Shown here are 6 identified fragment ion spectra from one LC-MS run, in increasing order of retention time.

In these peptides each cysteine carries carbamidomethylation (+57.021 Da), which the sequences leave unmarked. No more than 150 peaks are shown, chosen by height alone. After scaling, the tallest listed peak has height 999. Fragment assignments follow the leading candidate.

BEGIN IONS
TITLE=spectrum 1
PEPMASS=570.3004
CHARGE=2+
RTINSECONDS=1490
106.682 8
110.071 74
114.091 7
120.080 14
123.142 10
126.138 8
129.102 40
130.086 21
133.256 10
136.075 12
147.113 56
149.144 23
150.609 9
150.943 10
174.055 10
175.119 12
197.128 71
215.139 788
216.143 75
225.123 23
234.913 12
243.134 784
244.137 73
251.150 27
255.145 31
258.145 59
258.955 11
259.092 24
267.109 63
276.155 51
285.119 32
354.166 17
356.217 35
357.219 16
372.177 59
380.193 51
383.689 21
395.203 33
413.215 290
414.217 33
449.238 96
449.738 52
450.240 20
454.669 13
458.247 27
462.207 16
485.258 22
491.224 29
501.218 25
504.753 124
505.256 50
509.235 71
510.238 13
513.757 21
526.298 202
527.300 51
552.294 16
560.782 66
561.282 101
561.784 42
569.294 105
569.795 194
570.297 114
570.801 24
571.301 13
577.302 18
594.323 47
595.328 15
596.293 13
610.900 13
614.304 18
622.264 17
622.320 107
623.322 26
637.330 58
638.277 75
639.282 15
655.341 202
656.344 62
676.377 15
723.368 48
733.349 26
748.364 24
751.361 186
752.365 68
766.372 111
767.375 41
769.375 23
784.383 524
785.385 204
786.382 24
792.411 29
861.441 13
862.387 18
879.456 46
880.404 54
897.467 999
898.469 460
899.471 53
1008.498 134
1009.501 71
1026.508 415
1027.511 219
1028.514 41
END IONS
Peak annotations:
y1 147.113
y2 276.155
y3 413.215
y4 526.298
y5 655.341
y6 784.383
y7 897.467
y7^2 449.238
y8 1026.508
y8^2 513.757
b2 243.134
b3 356.217
b4 485.258
b5 614.304
y1-18 129.102
y1-17 130.086
y2-18 258.145
y3-18 395.203
y5-18 637.330
y6-18 766.372
y6-18^2 383.689
y7-18 879.456
y8-18 1008.498
y8-18^2 504.753
b2-18 225.123
b5-18 596.293
a2 215.139
parent^2 570.297
int. LH 251.150
int. EE 259.092
int. HE 267.109
int. EIE-18 354.166
int. EIE 372.177
int. ELH 380.193
int. EIEE 501.218
int. EELH 509.235
immonium H 110.071
a2 iso1 216.143
b2 iso1 244.137
b3 iso1 357.219
y3 iso1 414.217
y7^2 iso1 449.738
y7^2 iso2 450.240
y8-18^2 iso1 505.256
int. EELH iso1 510.238
y4 iso1 527.300
parent^2 iso1 570.801
parent^2 iso2 571.301
y5 iso1 656.344
y6-18 iso1 767.375
y6 iso1 785.385
y6 iso2 786.382
y7 iso1 898.469
y7 iso2 899.471
y8-18 iso1 1009.501
y8 iso1 1027.511
y8 iso2 1028.514
Best candidate: IEIEELHEK
ID confidence: 0.99
Other contenders: none
Formula: C50H82N12O18
From protein: Arginine--tRNA ligase (argS, A5FND6)
Location: 499-507

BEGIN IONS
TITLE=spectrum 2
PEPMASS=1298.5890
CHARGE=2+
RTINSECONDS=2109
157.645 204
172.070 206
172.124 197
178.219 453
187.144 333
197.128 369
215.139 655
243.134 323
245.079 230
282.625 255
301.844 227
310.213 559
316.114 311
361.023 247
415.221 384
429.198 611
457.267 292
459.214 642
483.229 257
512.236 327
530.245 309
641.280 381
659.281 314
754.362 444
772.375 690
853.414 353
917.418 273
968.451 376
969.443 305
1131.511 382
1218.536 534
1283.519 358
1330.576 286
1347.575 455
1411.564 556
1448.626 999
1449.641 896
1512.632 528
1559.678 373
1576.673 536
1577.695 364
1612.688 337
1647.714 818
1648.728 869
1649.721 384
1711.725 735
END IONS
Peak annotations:
y3 459.214
y7 917.418
y12 1512.632
y14 1711.725
b2 215.139
b4 457.267
b7 772.375
y7-64 853.414
y8-64 968.451
y9-64 1131.511
y10-64 1218.536
y11-64 1347.575
y12-64 1448.626
b2-18 197.128
b3-18 310.213
b7-18 754.362
a2 187.144
int. EAD 316.114
int. TLEA 415.221
int. LEAD 429.198
y12-64 iso1 1449.641
Best candidate: ITLEADEIAQTESYDEESLHM[Oxidation]R
ID confidence: 0.90
Other contenders: none
Formula: C108H170N28O44S
From protein: DNA-directed RNA polymerase subunit alpha (rpoA, A5FN15)
Location: 233-254

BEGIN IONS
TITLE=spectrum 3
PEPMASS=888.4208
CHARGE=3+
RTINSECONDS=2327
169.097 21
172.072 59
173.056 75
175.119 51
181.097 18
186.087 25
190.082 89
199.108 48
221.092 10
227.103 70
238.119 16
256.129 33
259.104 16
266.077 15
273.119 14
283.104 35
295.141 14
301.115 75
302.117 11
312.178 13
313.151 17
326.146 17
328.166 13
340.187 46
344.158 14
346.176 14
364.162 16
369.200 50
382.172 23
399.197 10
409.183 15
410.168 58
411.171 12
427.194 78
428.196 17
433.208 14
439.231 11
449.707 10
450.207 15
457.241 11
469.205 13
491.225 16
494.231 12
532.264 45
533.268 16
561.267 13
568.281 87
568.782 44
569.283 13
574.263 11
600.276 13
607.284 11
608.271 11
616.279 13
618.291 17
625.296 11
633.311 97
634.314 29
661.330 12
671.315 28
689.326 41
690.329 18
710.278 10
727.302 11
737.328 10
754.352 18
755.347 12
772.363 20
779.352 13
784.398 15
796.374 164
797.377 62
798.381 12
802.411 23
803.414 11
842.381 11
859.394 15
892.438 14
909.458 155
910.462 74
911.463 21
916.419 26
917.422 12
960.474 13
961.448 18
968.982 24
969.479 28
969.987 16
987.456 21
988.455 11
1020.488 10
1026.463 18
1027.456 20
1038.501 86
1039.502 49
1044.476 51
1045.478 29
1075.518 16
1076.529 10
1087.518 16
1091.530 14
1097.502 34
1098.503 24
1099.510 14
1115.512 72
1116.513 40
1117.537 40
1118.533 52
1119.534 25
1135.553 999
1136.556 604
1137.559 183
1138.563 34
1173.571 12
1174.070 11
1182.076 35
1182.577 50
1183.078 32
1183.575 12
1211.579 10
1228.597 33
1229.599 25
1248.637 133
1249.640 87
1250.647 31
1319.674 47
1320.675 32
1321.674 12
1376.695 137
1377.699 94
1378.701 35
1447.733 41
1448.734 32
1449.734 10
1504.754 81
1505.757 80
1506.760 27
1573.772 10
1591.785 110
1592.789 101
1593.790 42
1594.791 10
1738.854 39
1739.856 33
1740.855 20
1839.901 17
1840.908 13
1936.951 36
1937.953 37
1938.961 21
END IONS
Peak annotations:
y1 175.119
y2 312.178
y3 369.200
y4 532.264
y5 633.311
y6 796.374
y7 909.458
y8 1038.501
y9 1135.553
y9^2 568.281
y10 1248.637
y11 1319.674
y12 1376.695
y13 1447.733
y14 1504.754
y15 1591.785
y16 1738.854
y17 1839.901
y18 1936.951
y18^2 968.982
y23^2 1182.076
b2 173.056
b3 301.115
b5 469.205
b8 727.302
y5-17 616.279
y6-17 779.352
y7-17 892.438
y8-18 1020.488
y9-18 1117.537
y9-17 1118.533
y15-18 1573.772
y18-17^2 960.474
y23-17^2 1173.571
b3-18 283.104
b8-17 710.278
a3 273.119
int. PA 169.097
int. GN 172.072
int. PT-18 181.097
int. GQ 186.087
int. PT 199.108
int. YG 221.092
int. PE 227.103
int. PAS-18 238.119
int. PAS 256.129
int. SGN 259.104
int. NPT-18 295.141
int. NPT 313.151
int. PTF-18 328.166
int. LPE 340.187
int. PTF 346.176
int. PASGN 427.194
int. PTFS 433.208
int. PTFSGA 561.267
b3 iso1 302.117
int. PASGN iso1 428.196
y4 iso1 533.268
y9^2 iso1 568.782
y9^2 iso2 569.283
y5 iso1 634.314
y6 iso1 797.377
y6 iso2 798.381
y7 iso1 910.462
y7 iso2 911.463
y18^2 iso1 969.479
y18^2 iso2 969.987
y8 iso1 1039.502
y9-17 iso1 1119.534
y9 iso1 1136.556
y9 iso2 1137.559
y9 iso3 1138.563
y23-17^2 iso1 1174.070
y23^2 iso1 1182.577
y23^2 iso2 1183.078
y23^2 iso3 1183.575
y10 iso1 1249.640
y10 iso2 1250.647
y11 iso1 1320.675
y11 iso2 1321.674
y12 iso1 1377.699
y12 iso2 1378.701
y13 iso1 1448.734
y13 iso2 1449.734
y14 iso1 1505.757
y14 iso2 1506.760
y15 iso1 1592.789
y15 iso2 1593.790
y15 iso3 1594.791
y16 iso1 1739.856
y16 iso2 1740.855
y17 iso1 1840.908
y18 iso1 1937.953
y18 iso2 1938.961
Best candidate: DGQPASGNPTFSGAGALPELYTYGHR
ID confidence: 0.99
Other contenders: none
Formula: C117H171N33O39
From protein: Glucose sorbosone dehydrogenase (Fjoh_3307, A5FEP9)
Location: 230-255

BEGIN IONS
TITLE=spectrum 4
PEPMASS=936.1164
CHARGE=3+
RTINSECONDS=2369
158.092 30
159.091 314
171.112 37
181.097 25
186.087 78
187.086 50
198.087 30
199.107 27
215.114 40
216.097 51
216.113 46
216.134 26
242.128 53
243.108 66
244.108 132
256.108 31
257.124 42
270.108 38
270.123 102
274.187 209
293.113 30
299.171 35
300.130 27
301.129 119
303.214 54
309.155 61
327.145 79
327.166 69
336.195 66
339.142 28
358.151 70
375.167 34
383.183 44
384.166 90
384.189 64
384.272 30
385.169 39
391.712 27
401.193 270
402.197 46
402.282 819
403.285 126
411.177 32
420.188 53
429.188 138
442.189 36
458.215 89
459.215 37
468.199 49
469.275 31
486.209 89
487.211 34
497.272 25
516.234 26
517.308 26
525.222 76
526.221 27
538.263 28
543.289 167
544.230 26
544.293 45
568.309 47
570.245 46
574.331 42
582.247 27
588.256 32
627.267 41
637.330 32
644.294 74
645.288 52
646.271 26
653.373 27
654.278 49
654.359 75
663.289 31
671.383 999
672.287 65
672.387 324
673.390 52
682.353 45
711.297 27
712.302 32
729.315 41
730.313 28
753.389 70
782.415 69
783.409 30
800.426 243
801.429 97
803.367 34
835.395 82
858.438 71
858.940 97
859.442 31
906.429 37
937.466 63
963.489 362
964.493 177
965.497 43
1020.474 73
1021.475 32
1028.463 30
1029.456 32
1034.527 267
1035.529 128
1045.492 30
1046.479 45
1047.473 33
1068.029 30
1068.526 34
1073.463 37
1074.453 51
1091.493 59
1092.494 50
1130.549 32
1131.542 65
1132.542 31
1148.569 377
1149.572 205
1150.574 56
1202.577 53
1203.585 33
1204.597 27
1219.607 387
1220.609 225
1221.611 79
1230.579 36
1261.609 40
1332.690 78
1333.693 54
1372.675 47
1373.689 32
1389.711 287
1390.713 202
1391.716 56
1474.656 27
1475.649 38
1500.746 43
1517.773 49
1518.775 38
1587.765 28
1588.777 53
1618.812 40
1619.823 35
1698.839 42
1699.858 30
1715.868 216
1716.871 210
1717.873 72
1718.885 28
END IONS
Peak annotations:
y2 303.214
y3 402.282
y4 517.308
y5 574.331
y6 671.383
y6^2 336.195
y7 800.426
y8 963.489
y9 1034.527
y10 1148.569
y11 1219.607
y12 1332.690
y13 1389.711
y14 1517.773
y15 1618.812
y16 1715.868
y16^2 858.438
y20^2 1068.029
b3 186.087
b4 243.108
b5 429.188
b6 486.209
b7 672.287
b8 729.315
b15 1474.656
y3-18 384.272
y6-18 653.373
y6-17 654.359
y7-18 782.415
y7-18^2 391.712
y10-18 1130.549
y10-17 1131.542
y11-17 1202.577
y13-17 1372.675
y14-17 1500.746
y16-17 1698.839
b5-18 411.177
b6-18 468.199
b7-18 654.278
b8-18 711.297
b11-18 1073.463
a3 158.092
a4 215.114
a5 401.193
a6 458.215
a7 644.294
int. GL 171.112
int. TP-18 181.097
int. NT-18 198.087
int. TP 199.107
int. NT 216.097
int. GW-28 216.113
int. GW 244.108
int. ANA 257.124
int. PGD 270.108
int. YE 293.113
int. QGL 299.171
int. GGW 301.129
int. PTQ-18 309.155
int. PTQ 327.166
int. GGWG 358.151
int. PTQG 384.189
int. GFNT 420.188
int. GWGW 487.211
int. PTQGL 497.272
int. PTQGLA 568.309
immonium W 159.091
a5 iso1 402.197
y3 iso1 403.285
a6 iso1 459.215
y6 iso1 672.387
y6 iso2 673.390
b8 iso1 730.313
y7 iso1 801.429
y16^2 iso1 858.940
y16^2 iso2 859.442
y8 iso1 964.493
y8 iso2 965.497
y9 iso1 1035.529
y20^2 iso1 1068.526
y10-17 iso1 1132.542
y10 iso1 1149.572
y10 iso2 1150.574
y11-17 iso1 1203.585
y11-17 iso2 1204.597
y11 iso1 1220.609
y11 iso2 1221.611
y12 iso1 1333.693
y13-17 iso1 1373.689
y13 iso1 1390.713
y13 iso2 1391.716
b15 iso1 1475.649
y14 iso1 1518.775
y15 iso1 1619.823
y16 iso1 1716.871
y16 iso2 1717.873
y16 iso3 1718.885
Best candidate: GAGGWGWGFNTPTQGLANAYEPGDVRK
ID confidence: 0.99
Other contenders: none
Formula: C126H180N36O38
From protein: RagB/SusD domain protein (Fjoh_3524, A5FE35)
Location: 299-325

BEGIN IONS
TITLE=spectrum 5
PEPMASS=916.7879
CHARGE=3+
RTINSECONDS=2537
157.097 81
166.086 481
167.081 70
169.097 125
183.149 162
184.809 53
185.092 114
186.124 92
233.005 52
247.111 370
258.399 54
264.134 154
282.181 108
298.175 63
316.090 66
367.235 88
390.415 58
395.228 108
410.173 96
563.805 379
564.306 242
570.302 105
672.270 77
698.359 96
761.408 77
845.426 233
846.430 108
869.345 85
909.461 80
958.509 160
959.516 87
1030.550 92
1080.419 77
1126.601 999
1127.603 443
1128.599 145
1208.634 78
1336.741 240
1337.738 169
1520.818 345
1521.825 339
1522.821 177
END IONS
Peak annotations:
y5 570.302
y6 698.359
y7 845.426
y8 958.509
y10 1126.601
y10^2 563.805
y12 1336.741
y14 1520.818
b2 247.111
b3 410.173
b5 672.270
int. PS-28 157.097
int. PS-18 167.081
int. PA 169.097
int. PS 185.092
int. LPA 282.181
int. SLP 298.175
int. LPSP 395.228
y10^2 iso1 564.306
y7 iso1 846.430
y8 iso1 959.516
y10 iso1 1127.603
y10 iso2 1128.599
y12 iso1 1337.738
y14 iso1 1521.825
y14 iso2 1522.821
Best candidate: VM[Oxidation]YFDANGNSLPSPLPALFQNTHAK
ID confidence: 0.90
Other contenders: none
Formula: C124H186N32O37S
From protein: PKD domain containing protein (Fjoh_1123, A5FKW5)
Location: 811-835

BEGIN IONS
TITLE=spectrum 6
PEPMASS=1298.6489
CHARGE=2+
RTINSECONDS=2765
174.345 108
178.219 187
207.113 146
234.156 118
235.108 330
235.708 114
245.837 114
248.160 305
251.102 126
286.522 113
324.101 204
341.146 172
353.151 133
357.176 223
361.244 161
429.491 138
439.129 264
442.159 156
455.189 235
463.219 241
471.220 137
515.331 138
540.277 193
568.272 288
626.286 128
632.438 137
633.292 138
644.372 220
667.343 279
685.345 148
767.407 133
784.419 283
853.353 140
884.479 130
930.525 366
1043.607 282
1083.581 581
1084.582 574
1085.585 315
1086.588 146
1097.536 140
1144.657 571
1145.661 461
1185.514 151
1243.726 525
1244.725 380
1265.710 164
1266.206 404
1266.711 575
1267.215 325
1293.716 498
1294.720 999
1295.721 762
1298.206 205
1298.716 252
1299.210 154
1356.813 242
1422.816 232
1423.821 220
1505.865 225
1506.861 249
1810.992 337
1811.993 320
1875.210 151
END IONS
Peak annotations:
y2 248.160
y3 361.244
y8 930.525
y9 1043.607
y10 1144.657
y11 1243.726
y12 1356.813
y16 1810.992
b2 235.108
b4 463.219
b5 626.286
a2 207.113
int. PEN 341.146
int. LNE 357.176
int. DYC 439.129
int. PENN 455.189
int. ENNI 471.220
int. PENNI 568.272
int. PENNIV 667.343
y10 iso1 1145.661
y11 iso1 1244.725
y16 iso1 1811.993
Best candidate: YAIDYCPENNIVTLNLNEVITK
ID confidence: 0.99
Other contenders: none
Formula: C115H182N28O38S
From protein: Hypothetical lipoprotein (Fjoh_0159, A5FNM6)
Location: 221-242

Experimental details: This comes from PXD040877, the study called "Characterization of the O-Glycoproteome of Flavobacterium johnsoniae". Sampled organism(s): Flavobacterium johnsoniae UW101. Conditions of this sample: strain: UW101; extract: SDS-PAGE gel bands, trypsin digest. The digest was prepared with trypsin. Data acquired on Orbitrap Fusion Lumos.